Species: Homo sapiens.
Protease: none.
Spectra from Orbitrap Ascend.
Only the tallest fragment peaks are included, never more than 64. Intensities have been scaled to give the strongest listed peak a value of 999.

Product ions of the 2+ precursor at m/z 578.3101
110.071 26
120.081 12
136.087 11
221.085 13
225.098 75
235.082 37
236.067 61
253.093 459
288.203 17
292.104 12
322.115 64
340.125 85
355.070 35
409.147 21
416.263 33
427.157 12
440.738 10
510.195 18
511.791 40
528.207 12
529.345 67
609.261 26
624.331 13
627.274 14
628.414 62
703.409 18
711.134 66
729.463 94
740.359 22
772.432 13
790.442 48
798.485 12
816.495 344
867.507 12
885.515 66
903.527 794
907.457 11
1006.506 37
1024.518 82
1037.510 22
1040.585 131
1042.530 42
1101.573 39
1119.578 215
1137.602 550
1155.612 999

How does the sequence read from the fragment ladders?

For the precursor at m/z 578.3101 in charge state 2+, the neutral mass is 1154.606 Da.

y series read C-terminus first; origin at water plus a proton (19.018):
y2 288.203: +269.185 = maybe L/I + R; order not shown
y3 416.263: +128.060 = Q
y4 529.345: +113.082 = L/I
y5 628.414: +99.069 = V
y6 729.463: +101.049 = T
y7 816.495: +87.032 = S
y8 903.527: +87.032 = S
y9 1040.585: +137.058 = H
Difference between MH+ and the last y ion: 115.03 = D

b series, read from the N-terminus, starting from a proton (1.007):
b2 253.093: +252.086 = maybe D + H; order not shown
b3 340.125: +87.032 = S
b4 427.157: +87.032 = S
b5 528.207: +101.050 = T
b6 627.274: +99.067 = V
b7 740.359: +113.085 = L/I
b9 1024.518: +284.159 = maybe Q + R; order not shown
From the last b ion to the whole peptide (MH+ - H2O): 113.08 = L/I

From b 1024.518, y 288.203 and the neutral mass: 156.10 = R

The matched peptide is DHSSTVLQRL, calculated mass 1154.604 Da. Telling L from I takes more than these masses.

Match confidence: 99%
Annotation: 288.203 -> y2 | 416.263 -> y3 | 529.345 -> y4 | 628.414 -> y5 | 729.463 -> y6 | 816.495 -> y7 | 903.527 -> y8 | 1040.585 -> y9 | 253.093 -> b2 | 340.125 -> b3 | 427.157 -> b4 | 528.207 -> b5 | 627.274 -> b6 | 740.359 -> b7 | 1024.518 -> b9 | 798.485 -> y7-H2O | 885.515 -> y8-H2O | 511.791 -> y9-H2O++ | 235.082 -> b2-H2O | 322.115 -> b3-H2O | 409.147 -> b4-H2O | 510.195 -> b5-H2O | 609.261 -> b6-H2O | 1006.506 -> b9-H2O | 225.098 -> a2 | 1155.612 -> p | 110.071 -> imm. H